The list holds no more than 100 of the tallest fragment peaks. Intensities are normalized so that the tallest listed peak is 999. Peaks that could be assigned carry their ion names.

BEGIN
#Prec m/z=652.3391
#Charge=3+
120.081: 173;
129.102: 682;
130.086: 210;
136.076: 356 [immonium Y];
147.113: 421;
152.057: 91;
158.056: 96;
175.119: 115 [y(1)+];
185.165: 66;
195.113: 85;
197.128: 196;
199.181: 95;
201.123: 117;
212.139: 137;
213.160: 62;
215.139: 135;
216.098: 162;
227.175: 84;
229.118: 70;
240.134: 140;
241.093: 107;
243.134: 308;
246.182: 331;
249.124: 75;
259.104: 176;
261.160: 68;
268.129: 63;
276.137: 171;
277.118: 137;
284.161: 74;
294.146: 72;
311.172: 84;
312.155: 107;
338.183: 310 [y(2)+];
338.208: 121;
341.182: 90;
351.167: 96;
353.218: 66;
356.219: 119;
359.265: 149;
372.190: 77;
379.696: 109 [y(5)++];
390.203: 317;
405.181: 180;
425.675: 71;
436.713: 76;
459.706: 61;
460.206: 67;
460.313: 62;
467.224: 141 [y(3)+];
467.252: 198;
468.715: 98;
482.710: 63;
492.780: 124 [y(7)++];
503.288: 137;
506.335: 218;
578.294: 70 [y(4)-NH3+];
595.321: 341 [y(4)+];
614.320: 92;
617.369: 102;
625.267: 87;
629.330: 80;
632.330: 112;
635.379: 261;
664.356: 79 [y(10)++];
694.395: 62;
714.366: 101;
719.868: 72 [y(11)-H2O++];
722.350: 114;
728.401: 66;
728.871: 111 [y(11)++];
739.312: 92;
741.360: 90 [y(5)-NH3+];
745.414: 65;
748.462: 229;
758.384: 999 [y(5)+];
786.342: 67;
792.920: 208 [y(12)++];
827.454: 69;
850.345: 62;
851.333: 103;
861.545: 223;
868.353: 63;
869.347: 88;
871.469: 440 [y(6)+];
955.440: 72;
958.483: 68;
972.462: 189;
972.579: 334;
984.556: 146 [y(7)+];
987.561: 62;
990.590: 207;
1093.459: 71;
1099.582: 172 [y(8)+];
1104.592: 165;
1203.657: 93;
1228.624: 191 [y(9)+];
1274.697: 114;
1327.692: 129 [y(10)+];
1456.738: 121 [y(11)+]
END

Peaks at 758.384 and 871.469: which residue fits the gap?
Gap of 113.085 observed, consistent with residue mass 113.084 for leucine or isoleucine (L/I).

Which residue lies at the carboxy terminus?
R, that is, arginine.

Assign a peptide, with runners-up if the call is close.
{"(ac)-NTIKEVEDLLYKEYR": "strong"}

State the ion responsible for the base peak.
m/z 758.384 is labelled y(5)+, which refers to the last 5 residues (YKEYR), charge 1+.

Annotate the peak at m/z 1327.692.
m/z 1327.692 is identified as y(10)+, representing the last 10 residues (VEDLLYKEYR), charge 1+.

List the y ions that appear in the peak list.
y1, y2, y3, y4, y5, y6, y7, y8, y9, y10, y11 and y12.

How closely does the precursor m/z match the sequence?
Referenced to the computed m/z of 652.3422, the error is -4.7 ppm.